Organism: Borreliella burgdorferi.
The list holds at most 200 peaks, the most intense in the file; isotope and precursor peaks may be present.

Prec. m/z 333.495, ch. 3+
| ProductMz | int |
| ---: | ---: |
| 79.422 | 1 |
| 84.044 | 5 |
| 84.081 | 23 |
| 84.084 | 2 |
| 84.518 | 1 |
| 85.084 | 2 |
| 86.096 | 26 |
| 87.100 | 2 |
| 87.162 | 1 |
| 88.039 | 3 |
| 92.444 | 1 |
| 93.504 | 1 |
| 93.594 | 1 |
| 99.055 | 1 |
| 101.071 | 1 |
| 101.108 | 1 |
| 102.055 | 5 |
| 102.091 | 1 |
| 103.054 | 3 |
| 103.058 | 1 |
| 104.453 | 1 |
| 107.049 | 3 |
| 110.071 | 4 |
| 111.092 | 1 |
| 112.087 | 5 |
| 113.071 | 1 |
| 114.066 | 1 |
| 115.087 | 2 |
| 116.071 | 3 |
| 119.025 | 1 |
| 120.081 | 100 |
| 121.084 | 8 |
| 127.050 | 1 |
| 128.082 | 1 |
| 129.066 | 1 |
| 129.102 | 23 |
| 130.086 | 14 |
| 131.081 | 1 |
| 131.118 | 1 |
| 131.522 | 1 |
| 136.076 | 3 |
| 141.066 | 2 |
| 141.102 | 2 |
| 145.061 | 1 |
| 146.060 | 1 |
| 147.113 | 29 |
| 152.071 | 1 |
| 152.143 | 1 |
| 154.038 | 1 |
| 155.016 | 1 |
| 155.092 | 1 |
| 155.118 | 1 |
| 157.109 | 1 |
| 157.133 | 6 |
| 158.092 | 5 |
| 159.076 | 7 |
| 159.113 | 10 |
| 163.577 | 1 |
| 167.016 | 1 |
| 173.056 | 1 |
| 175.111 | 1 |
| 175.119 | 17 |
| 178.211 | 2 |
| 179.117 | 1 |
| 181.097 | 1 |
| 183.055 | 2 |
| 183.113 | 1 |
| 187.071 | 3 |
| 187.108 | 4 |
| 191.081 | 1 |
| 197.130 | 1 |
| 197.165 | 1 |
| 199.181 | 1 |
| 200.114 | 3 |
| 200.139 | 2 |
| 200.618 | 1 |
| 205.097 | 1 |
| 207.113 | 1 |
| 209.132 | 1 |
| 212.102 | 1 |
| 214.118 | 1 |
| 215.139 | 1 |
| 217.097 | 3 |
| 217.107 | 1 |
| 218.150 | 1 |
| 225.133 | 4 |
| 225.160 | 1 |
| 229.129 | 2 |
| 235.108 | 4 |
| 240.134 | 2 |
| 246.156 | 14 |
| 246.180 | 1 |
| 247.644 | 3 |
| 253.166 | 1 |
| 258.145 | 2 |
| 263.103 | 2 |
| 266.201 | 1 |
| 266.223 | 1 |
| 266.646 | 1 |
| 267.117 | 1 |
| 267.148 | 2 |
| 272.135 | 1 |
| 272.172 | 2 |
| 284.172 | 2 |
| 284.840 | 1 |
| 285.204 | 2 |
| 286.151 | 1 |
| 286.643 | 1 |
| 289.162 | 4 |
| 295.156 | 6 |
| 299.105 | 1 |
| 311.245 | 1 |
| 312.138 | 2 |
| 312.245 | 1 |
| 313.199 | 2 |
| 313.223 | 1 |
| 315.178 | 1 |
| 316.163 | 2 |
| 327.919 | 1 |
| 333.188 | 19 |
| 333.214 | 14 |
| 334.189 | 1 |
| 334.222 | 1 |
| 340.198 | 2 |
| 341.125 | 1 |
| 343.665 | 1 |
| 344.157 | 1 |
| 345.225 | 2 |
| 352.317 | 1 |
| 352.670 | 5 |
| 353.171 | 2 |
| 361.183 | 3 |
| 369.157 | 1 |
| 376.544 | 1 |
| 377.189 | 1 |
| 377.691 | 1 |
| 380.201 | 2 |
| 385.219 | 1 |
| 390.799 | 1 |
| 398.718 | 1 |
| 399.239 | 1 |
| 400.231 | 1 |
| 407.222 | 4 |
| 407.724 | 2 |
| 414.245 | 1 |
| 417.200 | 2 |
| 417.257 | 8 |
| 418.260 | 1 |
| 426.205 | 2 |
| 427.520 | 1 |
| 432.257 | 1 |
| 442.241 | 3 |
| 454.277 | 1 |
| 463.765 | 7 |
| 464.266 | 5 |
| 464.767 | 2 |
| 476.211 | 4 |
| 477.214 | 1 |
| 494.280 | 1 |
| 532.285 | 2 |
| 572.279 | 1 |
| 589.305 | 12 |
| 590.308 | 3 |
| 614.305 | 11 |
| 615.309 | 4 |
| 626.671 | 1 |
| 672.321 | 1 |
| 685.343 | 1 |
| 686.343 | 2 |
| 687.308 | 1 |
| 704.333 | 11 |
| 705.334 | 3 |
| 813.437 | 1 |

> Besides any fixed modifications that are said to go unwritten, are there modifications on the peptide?
Yes. On the peptide: deamidation on N3.

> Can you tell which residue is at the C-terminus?
That is arginine (R).

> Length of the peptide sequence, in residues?
Length: 8 residues.

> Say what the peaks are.
imm. K-NH3 84.081 | imm. K-NH3 iso1 85.084 | imm. D 88.039 | imm. K 101.108 | imm. R-NH3 112.087 | imm. F 120.081 | imm. F iso1 121.084 | y1-H2O+ 157.109 | y1-NH3+ 158.092 | y1+ 175.119 | y3-NH3++ 200.618 | y3++ 209.132 | y4++ 266.646 | a2+ 267.148 | y2-NH3+ 272.135 | y5-H2O++ 286.151 | y5-NH3++ 286.643 | y2+ 289.162 | y5++ 295.156 | y6-H2O++ 343.665 | y6-NH3++ 344.157 | y6++ 352.670 | y6++ iso1 353.171 | y3-NH3+ 400.231 | y7-H2O++ 417.200 | y3+ 417.257 | y3+ iso1 418.260 | y7++ 426.205 | y4+ 532.285 | y5-NH3+ 572.279 | y5+ 589.305 | y5+ iso1 590.308 | y6-NH3+ 687.308 | y6+ 704.333 | y6+ iso1 705.334

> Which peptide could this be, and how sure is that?
FFN(+0.98)GDKNR
Conf.: 0.99

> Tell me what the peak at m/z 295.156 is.
For m/z 295.156, the assignment is y5++: the last 5 residues (GDKNR), charge 2+.

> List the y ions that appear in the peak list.
y1, y2, y3, y4, y5, y6 and y7.